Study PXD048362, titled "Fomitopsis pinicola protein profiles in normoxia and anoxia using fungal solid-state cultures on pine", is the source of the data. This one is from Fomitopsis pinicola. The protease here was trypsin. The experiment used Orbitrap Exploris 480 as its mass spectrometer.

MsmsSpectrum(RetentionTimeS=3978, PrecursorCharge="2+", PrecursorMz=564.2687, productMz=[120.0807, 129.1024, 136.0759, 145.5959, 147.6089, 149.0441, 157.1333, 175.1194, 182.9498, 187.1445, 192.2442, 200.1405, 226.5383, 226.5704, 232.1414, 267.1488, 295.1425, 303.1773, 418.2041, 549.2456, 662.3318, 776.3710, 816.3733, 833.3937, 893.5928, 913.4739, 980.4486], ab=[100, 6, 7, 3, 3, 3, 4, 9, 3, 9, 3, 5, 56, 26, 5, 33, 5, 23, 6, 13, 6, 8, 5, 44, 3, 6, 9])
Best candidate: FFGNLMDAGR (0.99)
Mods: none | Elemental formula: C50H74N14O14S | Explained intensity: 66% | Backbone bonds with an ion: 9 of 9 | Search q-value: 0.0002 | Precursor neutral mass: 1126.523 Da | Order taken from the database: none
Interpreted peaks: y1 at 175.1194, y2 at 232.1414, y3 at 303.1773, y4 at 418.2041, y5 at 549.2456, y6 at 662.3318, y7 at 776.3710, y8 at 833.3937, y9 at 980.4486, b2 at 295.1425, y8-NH3 at 816.3733, a2 at 267.1488, immonium F at 120.0807